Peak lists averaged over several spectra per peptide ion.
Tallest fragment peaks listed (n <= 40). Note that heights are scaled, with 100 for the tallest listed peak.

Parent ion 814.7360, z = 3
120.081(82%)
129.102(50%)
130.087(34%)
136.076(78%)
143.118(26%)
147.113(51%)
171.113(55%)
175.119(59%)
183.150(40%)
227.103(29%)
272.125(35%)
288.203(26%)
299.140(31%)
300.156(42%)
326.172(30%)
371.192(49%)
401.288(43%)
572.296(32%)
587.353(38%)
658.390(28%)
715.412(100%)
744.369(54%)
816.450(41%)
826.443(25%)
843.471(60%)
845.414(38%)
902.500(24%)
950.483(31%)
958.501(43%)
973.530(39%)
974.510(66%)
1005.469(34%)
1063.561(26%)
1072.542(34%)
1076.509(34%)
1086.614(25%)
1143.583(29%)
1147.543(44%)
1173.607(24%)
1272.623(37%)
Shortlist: {"NAGGEPTGKVAEAIAASFGSFADFK": 0.60}
Ion assignments:
* 120.081 = imm(F)
* 147.113 = y1
* 129.102 = y1-H2O
* 371.192 = int. VAEA
* 1147.543 = y11
* 300.156 = int. VAE
* 272.125 = int. AEA
* 1076.509 = y10
* 130.087 = y1-NH3
* 1005.469 = y9
* 950.483 = y19-NH3²⁺
* 1063.561 = y21-NH3²⁺

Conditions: Species sampled: Escherichia coli. These are HCD spectra.